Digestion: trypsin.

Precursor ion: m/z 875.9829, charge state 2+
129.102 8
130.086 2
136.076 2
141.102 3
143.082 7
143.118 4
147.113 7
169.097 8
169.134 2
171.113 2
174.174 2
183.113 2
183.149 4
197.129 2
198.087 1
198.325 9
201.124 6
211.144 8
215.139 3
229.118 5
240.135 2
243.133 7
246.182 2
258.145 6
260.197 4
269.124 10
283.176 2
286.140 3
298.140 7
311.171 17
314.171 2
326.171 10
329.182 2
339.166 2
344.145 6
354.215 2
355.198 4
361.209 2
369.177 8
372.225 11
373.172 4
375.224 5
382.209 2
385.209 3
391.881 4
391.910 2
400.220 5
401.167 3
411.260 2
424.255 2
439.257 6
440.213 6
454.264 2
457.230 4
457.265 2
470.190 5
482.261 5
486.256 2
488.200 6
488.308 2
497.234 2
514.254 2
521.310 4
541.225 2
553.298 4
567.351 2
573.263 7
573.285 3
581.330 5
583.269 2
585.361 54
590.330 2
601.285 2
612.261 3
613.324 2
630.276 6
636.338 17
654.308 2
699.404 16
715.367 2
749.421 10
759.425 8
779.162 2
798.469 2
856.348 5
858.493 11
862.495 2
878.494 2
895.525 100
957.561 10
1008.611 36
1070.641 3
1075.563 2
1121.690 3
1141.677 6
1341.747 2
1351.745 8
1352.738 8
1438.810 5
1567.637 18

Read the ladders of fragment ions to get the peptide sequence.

The precursor ion (m/z 875.9829, charge 2+) has a neutral mass of 1749.951 Da.

From the C-terminus, the y series, with water plus one proton (19.018) as its origin:
y1 147.113: +128.095 = K
y2 260.197: +113.084 = L/I
y3 375.224: +115.027 = D
y4 488.308: +113.084 = L/I
y5 585.361: +97.053 = P
y6 699.404: +114.043 = N
y7 798.469: +99.065 = V
y8 895.525: +97.056 = P
y9 1008.611: +113.086 = L/I
y10 1121.690: +113.079 = L/I
y12 1351.745: +230.055 = a gap consistent with D + D
From the final y ion to the full peptide (MH+): 399.21 = an unresolved gap

Reading from the N-terminal end, the b series starts at a proton (1.007):
b2 143.082: +142.075 = a gap consistent with A + A
b? 400.220: +257.138 = possibly E + K, or R + T
b? 630.276: +230.056 = a gap consistent with D + D

Partial sequence: <142.075><257.138><230.056>LLPVNPLDLK. Any L could be I.

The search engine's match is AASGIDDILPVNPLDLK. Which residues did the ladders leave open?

142.075 = AA (calculated 142.074)
257.138 = SGI (calculated 257.138)
230.056 = DD (calculated 230.054)
Total: 1749.951 Da calculated, 1749.951 Da from the precursor.

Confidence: confident
Fragment annotation: 129.102 -> y1-H2O | 130.086 -> y1-NH3 | 143.082 -> b2 | 143.118 -> int. GI-CO | 147.113 -> y1 | 169.134 -> int. PV-CO | 171.113 -> int. GI | 183.149 -> int. LP-CO | 197.129 -> int. PV | 201.124 -> int. ID-CO | 211.144 -> int. LP | 229.118 -> int. ID | 240.135 -> int. SGI-H2O | 258.145 -> int. SGI | 260.197 -> y2 | 269.124 -> b4-H2O | 286.140 -> int. GID | 311.171 -> int. PVN | 326.171 -> int. PLD | 329.182 -> int. ASGI | 344.145 -> int. IDD | 372.225 -> a5 | 373.172 -> int. SGID | 375.224 -> y3 | 382.209 -> b5-H2O | 400.220 -> b5 | 401.167 -> int. GIDD | 424.255 -> int. LPVN | 439.257 -> y8-H2O++ | 440.213 -> int. NPLD | 457.230 -> int. IDDI | 488.308 -> y4 | 497.234 -> b6-H2O | 521.310 -> int. PVNPL | 567.351 -> y5-H2O | 585.361 -> y5 | 612.261 -> b7-H2O | 630.276 -> b7 | 636.338 -> int. PVNPLD | 699.404 -> y6 | 798.469 -> y7 | 878.494 -> y8-NH3 | 895.525 -> y8 | 1008.611 -> y9 | 1121.690 -> y10 | 1351.745 -> y12 | 1352.738 -> y12 isotope
Likely interfering peptide: IEAPAEALVVGDLIDVK (2+, m/z 876.49): 243.133 -> b2 | 246.182 -> y2 | 314.171 -> b3 | 361.209 -> y3 | 482.261 -> b5 | 759.425 -> y7 | 858.493 -> y8 | 957.561 -> y9 | 1070.641 -> y10 | 1141.677 -> y11 | 1438.810 -> y14